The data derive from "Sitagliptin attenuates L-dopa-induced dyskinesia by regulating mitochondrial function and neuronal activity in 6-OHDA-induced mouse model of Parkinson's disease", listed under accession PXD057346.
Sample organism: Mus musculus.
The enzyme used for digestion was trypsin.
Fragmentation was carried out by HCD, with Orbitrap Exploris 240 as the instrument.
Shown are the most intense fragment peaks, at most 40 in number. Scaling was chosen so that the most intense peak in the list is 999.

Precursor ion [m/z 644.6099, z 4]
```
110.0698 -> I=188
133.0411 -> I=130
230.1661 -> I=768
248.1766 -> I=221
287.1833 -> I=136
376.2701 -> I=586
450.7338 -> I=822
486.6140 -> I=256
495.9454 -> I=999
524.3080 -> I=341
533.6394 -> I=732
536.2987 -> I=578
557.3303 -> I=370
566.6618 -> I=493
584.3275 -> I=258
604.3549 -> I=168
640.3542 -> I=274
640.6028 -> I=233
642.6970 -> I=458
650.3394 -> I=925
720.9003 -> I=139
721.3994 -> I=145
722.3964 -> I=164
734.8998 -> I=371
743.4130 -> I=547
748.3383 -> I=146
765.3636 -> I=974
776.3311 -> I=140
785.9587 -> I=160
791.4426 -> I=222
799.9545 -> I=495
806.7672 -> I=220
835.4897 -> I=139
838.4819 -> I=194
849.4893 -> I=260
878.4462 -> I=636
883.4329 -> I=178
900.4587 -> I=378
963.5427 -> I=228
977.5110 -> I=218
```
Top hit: (+229.16)-NRTPSDVK(+229.16)ELVLDNC(+57.02)K(+229.16)
Probability correct: 0.99
Modifications: a TMT 6/10/11-plex tag on the N-terminus, a TMT 6/10/11-plex tag on K8, carbamidomethylation on C15 and a TMT 6/10/11-plex tag on K16
Elemental formula: C102[13C]12H194N27[15N]3O34S
Bond coverage: 8 of 15
Protein: Acidic leucine-rich nuclear phosphoprotein 32 family member A (Anp32a, O35381)
Position in protein: 13-28
Protein's organism: Mus musculus
Measured neutral mass: 2574.410 Da
Stretches of unproven order: N1-D6, V7-E9
Assigned peaks: 133.0411 C(cam) immonium; 230.1661 whole tag; 376.2701 y1; 450.7338 b6++; 495.9454 b9+++; 533.6394 b10+++; 536.2987 y2; 566.6618 b11+++; 584.3275 b3-NH3; 604.3549 b12+++; 640.3542 p-NH3++++; 640.6028 p-NH3++++ 13C; 642.6970 b13+++; 650.3394 y3; 734.8998 b9-NH3++; 743.4130 b9++; 748.3383 y4-NH3; 765.3636 y4; 791.4426 b10-NH3++; 799.9545 b10++; 838.4819 y10++; 849.4893 b11++; 878.4462 y5; 883.4329 b6-NH3; 900.4587 b6; 963.5427 b13++; 977.5110 y6